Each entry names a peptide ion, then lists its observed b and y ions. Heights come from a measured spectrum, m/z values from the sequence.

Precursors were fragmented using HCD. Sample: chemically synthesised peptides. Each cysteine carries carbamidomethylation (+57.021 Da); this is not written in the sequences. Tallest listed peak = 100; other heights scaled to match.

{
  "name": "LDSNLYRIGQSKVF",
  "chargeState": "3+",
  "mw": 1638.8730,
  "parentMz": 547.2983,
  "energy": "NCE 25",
  "mz_array": [166.086, 229.118, 265.155, 316.150, 393.250, 430.193, 431.725, 467.777, 480.282, 488.267, 516.777, 543.277, 549.309, 605.851, 608.340, 662.872, 665.362, 688.370, 706.388, 737.904, 763.902, 778.446, 862.442],
  "intensity_array": [15, 34, 4, 3, 1, 4, 3, 7, 2, 1, 1, 3, 37, 20, 2, 15, 5, 1, 100, 4, 71, 2, 2],
  "label": ["y1", "b2", "y2", "b3", "y3", "b4", "b7 2+", "y8 2+", "y4", "b8 2+", "b9 2+", "b5", "y9 2+", "y10 2+", "y5", "y11 2+", "y6", "b12 2+", "y12 2+", "b13 2+", "y13 2+", "y7", "b7"]
}

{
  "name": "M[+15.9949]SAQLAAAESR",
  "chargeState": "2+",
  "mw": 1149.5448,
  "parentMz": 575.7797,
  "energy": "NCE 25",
  "mz_array": [175.119, 235.075, 262.151, 306.112, 391.194, 423.227, 434.170, 458.746, 462.231, 533.268, 547.254, 604.305, 618.292, 689.329, 717.389, 760.366, 845.448, 889.408, 916.485, 1003.517],
  "intensity_array": [2, 49, 14, 31, 13, 2, 27, 2, 28, 55, 25, 100, 12, 8, 65, 3, 65, 3, 34, 11],
  "label": ["y1", "b2", "y2", "b3", "y3", "y8 2+", "b4", "y9 2+", "y4", "y5", "b5", "y6", "b6", "b7", "y7", "b8", "y8", "b9", "y9", "y10"]
}

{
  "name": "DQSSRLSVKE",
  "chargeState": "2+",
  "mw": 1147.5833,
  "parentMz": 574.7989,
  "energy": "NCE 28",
  "mz_array": [148.060, 244.093, 276.155, 331.125, 344.175, 375.224, 387.691, 437.225, 453.256, 462.256, 501.272, 517.285, 574.258, 687.342, 731.441, 774.374, 818.473, 873.442, 905.505, 1001.537],
  "intensity_array": [11, 25, 47, 3, 1, 5, 2, 1, 5, 3, 10, 37, 7, 6, 2, 17, 6, 100, 28, 7],
  "label": ["y1", "b2", "y2", "b3", "b6 2+", "y3", "b7 2+", "b8 2+", "y8 2+", "y4", "b9 2+", "y9 2+", "b5", "b6", "y6", "b7", "y7", "b8", "y8", "b9"]
}

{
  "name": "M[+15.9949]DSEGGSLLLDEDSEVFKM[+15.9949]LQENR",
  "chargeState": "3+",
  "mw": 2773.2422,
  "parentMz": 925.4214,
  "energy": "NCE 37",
  "mz_array": [175.119, 263.070, 289.162, 350.102, 418.204, 479.144, 541.277, 546.263, 659.347, 698.848, 756.362, 806.383, 878.396, 934.477, 934.938, 1081.546, 1180.614, 1309.657, 1396.689],
  "intensity_array": [23, 100, 33, 27, 15, 6, 4, 23, 29, 4, 4, 21, 5, 13, 7, 18, 8, 5, 6],
  "label": ["y1", "b2", "y2", "b3", "y3", "b4", "y8 2+", "y4", "y5", "y11 2+", "y12 2+", "y6", "y14 2+", "y7", "y15 2+", "y8", "y9", "y10", "y11"]
}

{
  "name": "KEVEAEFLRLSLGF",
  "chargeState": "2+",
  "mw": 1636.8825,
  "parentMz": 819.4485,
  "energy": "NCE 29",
  "mz_array": [166.086, 223.108, 258.145, 336.192, 357.213, 423.224, 486.256, 536.308, 551.798, 557.293, 608.340, 651.856, 686.336, 690.880, 692.409, 708.398, 736.909, 805.493, 833.404, 946.488, 952.561, 1081.604, 1102.589, 1152.641, 1215.673, 1281.684, 1302.705, 1380.752, 1509.795],
  "intensity_array": [21, 29, 38, 15, 64, 10, 37, 7, 15, 27, 22, 74, 25, 9, 48, 100, 66, 44, 19, 20, 69, 68, 15, 84, 10, 71, 6, 62, 21],
  "label": ["y1", "y2", "b2", "y3", "b3", "y4", "b4", "y5", "b9 2+", "b5", "b10 2+", "b11 2+", "b6", "y12 2+", "y6", "b12 2+", "b13 2+", "y7", "b7", "b8", "y8", "y9", "b9", "y10", "b10", "y11", "b11", "y12", "y13"]
}

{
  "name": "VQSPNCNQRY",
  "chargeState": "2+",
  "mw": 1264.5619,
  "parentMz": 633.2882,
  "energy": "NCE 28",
  "mz_array": [182.081, 228.134, 315.166, 338.182, 427.682, 466.241, 476.209, 519.725, 526.262, 542.751, 580.284, 583.754, 686.293, 740.314, 854.357, 928.394, 951.410, 1038.442, 1166.501],
  "intensity_array": [1, 47, 19, 3, 1, 3, 26, 35, 1, 2, 4, 7, 1, 6, 5, 1, 60, 100, 1],
  "label": ["y1", "b2", "b3", "y2", "y6 2+", "y3", "y7 2+", "y8 2+", "b5", "b9 2+", "y4", "y9 2+", "b6", "y5", "y6", "b8", "y7", "y8", "y9"]
}

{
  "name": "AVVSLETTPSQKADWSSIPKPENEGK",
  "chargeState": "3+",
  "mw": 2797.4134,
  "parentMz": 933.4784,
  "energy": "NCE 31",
  "mz_array": [147.113, 171.113, 204.134, 270.181, 333.177, 357.213, 447.220, 449.735, 673.315, 686.349, 801.410, 843.428, 898.463, 999.500, 999.513, 1050.024, 1098.579, 1100.548, 1165.069, 1185.611, 1265.127, 1314.661, 1371.690, 1486.717, 1557.754],
  "intensity_array": [5, 43, 9, 13, 5, 12, 8, 10, 63, 5, 5, 8, 100, 45, 45, 8, 7, 39, 14, 13, 20, 7, 11, 5, 7],
  "label": ["y1", "b2", "y2", "b3", "y3", "b4", "y4", "y8 2+", "y6", "y12 2+", "y7", "y15 2+", "y8", "y18 2+", "b19 2+", "y19 2+", "y10", "y20 2+", "y21 2+", "y11", "y23 2+", "y24 2+", "y12", "y13", "y14"]
}

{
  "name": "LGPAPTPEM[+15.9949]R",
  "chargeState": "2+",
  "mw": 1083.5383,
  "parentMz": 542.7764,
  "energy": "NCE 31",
  "mz_array": [171.113, 175.119, 268.166, 322.154, 325.152, 339.203, 373.679, 409.197, 436.255, 457.724, 486.234, 537.303, 548.250, 649.297, 746.350, 817.387, 914.440, 971.461],
  "intensity_array": [5, 1, 22, 3, 1, 11, 53, 5, 1, 19, 9, 1, 20, 5, 100, 11, 4, 3],
  "label": ["b2", "y1", "b3", "y2", "y5 2+", "b4", "y6 2+", "y7 2+", "b5", "y8 2+", "y9 2+", "b6", "y4", "y5", "y6", "y7", "y8", "y9"]
}